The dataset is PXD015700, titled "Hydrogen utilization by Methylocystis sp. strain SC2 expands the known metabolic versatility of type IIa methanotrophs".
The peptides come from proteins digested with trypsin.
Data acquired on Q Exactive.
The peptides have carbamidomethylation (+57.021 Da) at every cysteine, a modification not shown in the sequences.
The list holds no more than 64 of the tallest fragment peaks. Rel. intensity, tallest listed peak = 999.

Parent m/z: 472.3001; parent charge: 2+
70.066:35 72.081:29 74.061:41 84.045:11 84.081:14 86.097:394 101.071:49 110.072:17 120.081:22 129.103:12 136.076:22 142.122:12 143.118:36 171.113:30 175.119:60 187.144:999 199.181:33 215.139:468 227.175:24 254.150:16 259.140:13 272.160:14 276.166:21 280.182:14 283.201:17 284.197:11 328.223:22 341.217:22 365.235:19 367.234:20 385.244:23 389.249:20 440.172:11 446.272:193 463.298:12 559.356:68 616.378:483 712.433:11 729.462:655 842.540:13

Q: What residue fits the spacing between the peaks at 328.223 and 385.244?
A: gap=57.021; residue=glycine (G); residue mass=57.021

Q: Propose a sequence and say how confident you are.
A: TLLGLGLTR
Conf.: 99%
Alternatives: none found

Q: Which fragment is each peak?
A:
175.119 y1
276.166 y2
389.249 y3
446.272 y4
559.356 y5
280.182 y5^2
616.378 y6
729.462 y7
365.235 y7^2
842.540 y8
215.139 b2
328.223 b3
385.244 b4
259.140 y2-NH3
712.433 y7-NH3
367.234 b4-H2O
74.061 a1
187.144 a2
463.298 precursor-H2O^2
143.118 int. LG-CO
171.113 int. LG
199.181 int. LL-CO
227.175 int. LL
254.150 int. GLT-H2O
272.160 int. GLT
284.197 int. LLG
341.217 int. LGLG
86.097 Imm-L/I

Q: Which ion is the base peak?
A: The m/z 187.144 peak is a2, meaning the first 2 residues (TL), charge 1+, minus CO.

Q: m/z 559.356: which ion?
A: m/z: 559.356 | Ion: y5 | Description: the last 5 residues (LGLTR), charge 1+

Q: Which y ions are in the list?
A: y1, y2, y3, y4, y5, y6, y7 and y8.